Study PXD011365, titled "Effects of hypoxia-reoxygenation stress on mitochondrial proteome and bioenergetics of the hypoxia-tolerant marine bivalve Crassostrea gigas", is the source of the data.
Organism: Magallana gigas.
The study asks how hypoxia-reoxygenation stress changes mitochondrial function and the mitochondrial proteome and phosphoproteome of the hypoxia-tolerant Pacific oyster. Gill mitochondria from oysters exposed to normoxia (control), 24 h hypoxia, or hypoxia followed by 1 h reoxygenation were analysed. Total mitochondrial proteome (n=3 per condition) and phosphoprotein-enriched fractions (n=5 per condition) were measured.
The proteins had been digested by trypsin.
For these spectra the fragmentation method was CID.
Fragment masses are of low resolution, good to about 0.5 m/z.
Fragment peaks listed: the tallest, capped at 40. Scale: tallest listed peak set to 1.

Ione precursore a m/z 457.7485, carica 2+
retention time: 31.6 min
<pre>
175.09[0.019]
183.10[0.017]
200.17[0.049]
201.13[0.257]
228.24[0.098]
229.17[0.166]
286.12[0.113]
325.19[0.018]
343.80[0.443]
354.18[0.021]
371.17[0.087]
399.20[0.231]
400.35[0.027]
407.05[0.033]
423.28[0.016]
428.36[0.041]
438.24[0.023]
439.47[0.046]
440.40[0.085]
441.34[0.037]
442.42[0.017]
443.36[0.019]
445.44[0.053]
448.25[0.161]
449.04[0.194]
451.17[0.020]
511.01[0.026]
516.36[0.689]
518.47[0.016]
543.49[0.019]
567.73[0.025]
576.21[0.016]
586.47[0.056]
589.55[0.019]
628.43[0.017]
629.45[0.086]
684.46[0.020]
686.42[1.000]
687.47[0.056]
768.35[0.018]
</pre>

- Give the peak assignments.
  a2 201.13; b2 229.17; b3 286.12; y7++ 343.80; a4 371.17; b4 399.20; a5 428.36; b5-H2O 438.24; precursor-H2O++ 449.04; y5 516.36; y6 629.45; y7 686.42; y7 isotope 687.47

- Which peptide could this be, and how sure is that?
  DLGLGPTNK
Confidence: very likely, 95%
Not ruled out: -

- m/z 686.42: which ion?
  The signal at m/z 686.42 is annotated y7: the last 7 residues (GLGPTNK), charge 1+.

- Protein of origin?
  aldehyde dehydrogenase (NAD(+)) (A0A8W8HYG4), residues 43 to 51; it is shared, with other genes numbering 1.